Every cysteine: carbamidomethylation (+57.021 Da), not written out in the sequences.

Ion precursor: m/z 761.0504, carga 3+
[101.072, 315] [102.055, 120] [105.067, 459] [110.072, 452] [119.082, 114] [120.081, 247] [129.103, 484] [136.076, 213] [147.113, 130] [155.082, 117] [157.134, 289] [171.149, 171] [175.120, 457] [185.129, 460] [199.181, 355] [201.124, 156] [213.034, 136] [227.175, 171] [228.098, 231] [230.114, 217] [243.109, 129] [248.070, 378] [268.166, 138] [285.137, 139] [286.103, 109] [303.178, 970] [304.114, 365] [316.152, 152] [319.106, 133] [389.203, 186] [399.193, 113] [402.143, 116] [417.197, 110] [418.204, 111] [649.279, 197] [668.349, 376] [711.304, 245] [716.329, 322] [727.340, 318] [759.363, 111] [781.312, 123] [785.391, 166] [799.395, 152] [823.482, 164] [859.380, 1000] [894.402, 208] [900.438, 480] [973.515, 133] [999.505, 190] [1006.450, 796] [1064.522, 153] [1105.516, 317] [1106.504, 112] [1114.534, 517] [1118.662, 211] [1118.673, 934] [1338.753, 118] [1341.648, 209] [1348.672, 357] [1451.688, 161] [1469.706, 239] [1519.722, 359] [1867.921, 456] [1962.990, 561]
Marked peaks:
y1 +R: 175.120
y2 +Q: 303.178
y3 +D: 418.204
y5 +HI: 668.349
y6 +M: 799.395
y7 +T: 900.438
y8 +V: 999.505
y9 +D: 1114.534
y11 +NI: 1341.648
y12 +Q: 1469.706
y16: 1867.921
b2 +IA: 185.129
b3-H2O: 268.166
a2: 157.134
internal-DVT: 316.152
imm(Q): 101.072
imm(H): 110.072
Ranking: {"IATQGQNVQNIDVTMHIDQR": "confident"}
Modifications: none
Mass error: +0.6 ppm
Explained intensity: 33%
Cleavages seen: 12 of 19
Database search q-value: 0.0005
Protein's organism: Trypanosoma brucei
Neutral mass: 2280.129 Da

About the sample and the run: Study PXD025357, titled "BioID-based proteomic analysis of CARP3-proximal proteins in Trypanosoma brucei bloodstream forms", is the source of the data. The sample material stems from Trypanosoma brucei. Sample conditions: material: cells; time: bloodstream form. Enzymatic digestion was performed using trypsin. Note that the instrument was Q Exactive. Multiply charged fragments may be listed at their singly charged m/z, since the data were charge-deconvoluted.